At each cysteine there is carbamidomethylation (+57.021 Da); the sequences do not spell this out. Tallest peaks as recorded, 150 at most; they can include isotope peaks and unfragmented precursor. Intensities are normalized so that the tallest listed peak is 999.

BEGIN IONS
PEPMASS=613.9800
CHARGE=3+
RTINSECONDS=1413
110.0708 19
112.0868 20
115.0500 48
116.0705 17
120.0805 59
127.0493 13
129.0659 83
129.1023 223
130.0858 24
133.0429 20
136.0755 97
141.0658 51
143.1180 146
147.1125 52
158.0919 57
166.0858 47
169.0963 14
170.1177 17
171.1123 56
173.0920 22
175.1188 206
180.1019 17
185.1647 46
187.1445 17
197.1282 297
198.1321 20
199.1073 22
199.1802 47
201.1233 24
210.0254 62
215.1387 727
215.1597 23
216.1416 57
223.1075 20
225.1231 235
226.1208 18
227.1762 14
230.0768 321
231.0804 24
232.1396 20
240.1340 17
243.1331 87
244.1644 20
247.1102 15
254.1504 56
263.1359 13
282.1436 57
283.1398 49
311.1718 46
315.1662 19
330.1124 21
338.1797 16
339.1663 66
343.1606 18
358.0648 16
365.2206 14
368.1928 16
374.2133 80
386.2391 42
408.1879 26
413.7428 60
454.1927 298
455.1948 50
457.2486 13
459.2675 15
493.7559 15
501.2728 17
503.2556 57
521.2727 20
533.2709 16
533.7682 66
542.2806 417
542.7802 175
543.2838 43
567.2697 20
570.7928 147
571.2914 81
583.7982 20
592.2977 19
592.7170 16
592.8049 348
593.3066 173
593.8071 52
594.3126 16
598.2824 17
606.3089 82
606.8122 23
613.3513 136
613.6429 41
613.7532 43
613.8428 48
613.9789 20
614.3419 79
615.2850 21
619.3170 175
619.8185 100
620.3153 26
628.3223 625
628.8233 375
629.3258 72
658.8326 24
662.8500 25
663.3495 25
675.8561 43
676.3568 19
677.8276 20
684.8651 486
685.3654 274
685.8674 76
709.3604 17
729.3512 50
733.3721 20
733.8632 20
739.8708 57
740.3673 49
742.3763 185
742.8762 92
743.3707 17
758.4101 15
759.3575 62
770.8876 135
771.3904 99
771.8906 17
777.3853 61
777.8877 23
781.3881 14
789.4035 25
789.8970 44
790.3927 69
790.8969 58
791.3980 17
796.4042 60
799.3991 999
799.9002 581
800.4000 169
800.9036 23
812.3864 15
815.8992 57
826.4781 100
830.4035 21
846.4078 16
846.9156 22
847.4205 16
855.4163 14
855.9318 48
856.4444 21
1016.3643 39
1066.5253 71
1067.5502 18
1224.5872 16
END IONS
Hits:
1. ELGGDLATPRTPEEAQR | secure, 99%
Monoisotopic mass: 1838.9123 Da | Error: +3.2 ppm | Share of listed intensity explained: 72% | Bond coverage: 14 of 16 | From protein: Endosialin (CD248, Q9HCU0) | Protein's organism: Homo sapiens | Neutral mass: 1838.918 Da
Matched peaks: [(112.0868, "Imm-R-NH3"), (115.0500, "internal GG"), (143.1180, "internal LG-CO"), (158.0919, "y1-NH3"), (171.1123, "internal LG"), (173.0920, "internal AT"), (175.1188, "y1"), (199.1073, "internal TP"), (215.1387, "a2"), (216.1416, "a2 isotope"), (225.1231, "b2-H2O"), (230.0768, "internal GGD"), (231.0804, "internal GGD isotope"), (243.1331, "b2"), (282.1436, "b3-H2O"), (339.1663, "b4-H2O"), (343.1606, "internal LGGD"), (374.2133, "y3"), (454.1927, "b5-H2O"), (455.1948, "b5-H2O isotope"), (493.7559, "y8++"), (503.2556, "y4"), (533.2709, "y9-H2O++"), (533.7682, "y9-NH3++"), (542.2806, "y9++"), (542.7802, "y9++ isotope"), (543.2838, "y9++ 2nd isotope"), (567.2697, "b6-H2O"), (583.7982, "y10-H2O++"), (592.8049, "y10++"), (593.3066, "y10++ isotope"), (593.8071, "y10++ 2nd isotope"), (594.3126, "y10++ 3rd isotope"), (613.9789, "p+++"), (619.3170, "y11-H2O++"), (619.8185, "y11-H2O++ isotope"), (620.3153, "y11-H2O++ 2nd isotope"), (628.3223, "y11++"), (628.8233, "y11++ isotope"), (629.3258, "y11++ 2nd isotope"), (675.8561, "y12-H2O++"), (676.3568, "y12-H2O++ isotope"), (684.8651, "y12++"), (685.3654, "y12++ isotope"), (685.8674, "y12++ 2nd isotope"), (729.3512, "y6"), (733.3721, "y13-H2O++"), (733.8632, "b14++"), (742.3763, "y13++"), (742.8762, "y13++ isotope"), (770.8876, "y14++"), (771.3904, "y14++ isotope"), (771.8906, "y14++ 2nd isotope"), (790.3927, "y15-H2O++"), (790.8969, "y15-H2O++ isotope"), (791.3980, "y15-H2O++ 2nd isotope"), (799.3991, "y15++"), (799.9002, "y15++ isotope"), (800.4000, "y15++ 2nd isotope"), (800.9036, "y15++ 3rd isotope"), (812.3864, "y7-H2O"), (830.4035, "y7"), (855.9318, "y16++"), (1066.5253, "y9-NH3")]

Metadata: Organism: Homo sapiens. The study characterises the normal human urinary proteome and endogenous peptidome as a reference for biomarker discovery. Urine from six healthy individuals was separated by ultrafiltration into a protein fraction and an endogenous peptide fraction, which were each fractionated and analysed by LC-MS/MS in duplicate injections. Experimental condition: material: urine; clinical group: healthy; extract: protein fraction (ultrafiltration retentate, digested); fraction: fraction 6; method: LC-MS/MS, Q Exactive. MS/MS fragmentation: HCD.